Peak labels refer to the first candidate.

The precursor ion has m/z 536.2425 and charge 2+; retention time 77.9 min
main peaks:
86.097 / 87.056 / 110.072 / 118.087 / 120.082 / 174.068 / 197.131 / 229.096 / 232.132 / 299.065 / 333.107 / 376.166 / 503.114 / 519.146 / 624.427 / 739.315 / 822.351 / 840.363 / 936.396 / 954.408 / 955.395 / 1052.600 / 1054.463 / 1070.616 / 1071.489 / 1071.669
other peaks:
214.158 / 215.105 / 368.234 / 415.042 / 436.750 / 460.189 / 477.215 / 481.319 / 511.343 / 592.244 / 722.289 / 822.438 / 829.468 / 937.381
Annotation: 87.056: a1; 118.087: y1; 120.082: imm(F); 215.105: y2-NH3; 229.096: b2; 232.132: y2; 376.166: b3; 460.189: b4-NH3; 477.215: b4; 592.244: b5; 722.289: b6-NH3; 739.315: b6; 822.351: b7-H2O; 840.363: b7; 936.396: b8-H2O; 937.381: b8-NH3; 954.408: b8; 1071.489: parent
Best hit: NNFTDFTNV
Certainty: confident
Molecular formula: C47H66N12O17
Monoisotopic mass: 1070.4669 Da
Error: +3.3 ppm
Residues whose order the peaks leave open: none

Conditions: The sample under study is from Homo sapiens. Sample conditions: run type: fraction series; strain: SK-N-MC expressing HLA-A*02:01; material: cells; health: Ewing sarcoma; treatment: untreated; extract: HLA class I peptides (bb7.2 immunoprecipitation); fraction: 1. No digest: the peptides were measured without adding a protease. For these measurements the instrument was Orbitrap Fusion.